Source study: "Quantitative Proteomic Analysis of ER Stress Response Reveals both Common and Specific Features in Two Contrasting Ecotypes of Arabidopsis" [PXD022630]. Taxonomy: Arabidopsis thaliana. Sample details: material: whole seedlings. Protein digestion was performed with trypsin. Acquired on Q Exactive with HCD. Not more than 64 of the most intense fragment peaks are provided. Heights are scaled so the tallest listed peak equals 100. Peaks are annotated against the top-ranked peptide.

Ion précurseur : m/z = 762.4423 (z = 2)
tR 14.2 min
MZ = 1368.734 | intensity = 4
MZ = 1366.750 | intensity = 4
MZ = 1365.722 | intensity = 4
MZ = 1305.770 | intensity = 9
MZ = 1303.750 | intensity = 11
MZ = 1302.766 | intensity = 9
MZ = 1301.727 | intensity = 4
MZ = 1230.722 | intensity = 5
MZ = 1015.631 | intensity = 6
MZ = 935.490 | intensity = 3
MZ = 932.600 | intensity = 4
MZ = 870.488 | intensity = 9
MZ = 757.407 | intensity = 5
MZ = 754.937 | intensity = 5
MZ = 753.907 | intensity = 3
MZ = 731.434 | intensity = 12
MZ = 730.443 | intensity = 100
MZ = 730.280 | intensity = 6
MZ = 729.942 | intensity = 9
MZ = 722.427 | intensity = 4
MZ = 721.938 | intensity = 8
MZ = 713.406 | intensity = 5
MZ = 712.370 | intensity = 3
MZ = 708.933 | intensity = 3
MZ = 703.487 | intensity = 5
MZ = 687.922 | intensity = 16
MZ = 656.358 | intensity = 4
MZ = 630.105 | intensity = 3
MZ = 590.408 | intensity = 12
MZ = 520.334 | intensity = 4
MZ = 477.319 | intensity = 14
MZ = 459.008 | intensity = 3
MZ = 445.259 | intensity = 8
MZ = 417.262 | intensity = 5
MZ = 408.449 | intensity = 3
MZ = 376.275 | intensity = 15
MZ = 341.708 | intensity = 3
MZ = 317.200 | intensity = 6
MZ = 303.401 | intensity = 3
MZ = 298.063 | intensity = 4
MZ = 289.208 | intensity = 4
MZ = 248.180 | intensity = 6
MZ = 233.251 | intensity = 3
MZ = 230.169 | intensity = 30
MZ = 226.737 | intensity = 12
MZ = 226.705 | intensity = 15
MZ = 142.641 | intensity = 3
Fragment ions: y1 +K[+229.1629] (376.28), y2 +T (477.32), y3 +I (590.41), y4 +I (703.49), y6 +QT (932.60), b1 +[+229.1629]-S (317.20), b2 +Q (445.26), y7-CH4SO (1015.63), b4-CH4SO (656.36), b5-CH4SO (757.41), b6-CH4SO (870.49), a1 (289.21), a2 (417.26), p-CH4SO 2+ (730.44), whole tag (230.17)
Ranking:
1. [+229.1629]-SQM[+15.9949]QTIITK[+229.1629]: 99%
Intensity explained: 55%
Protein: Protein TAB2 homolog, chloroplastic (ATAB2, Q9SFB3)
Protein positions: 161-169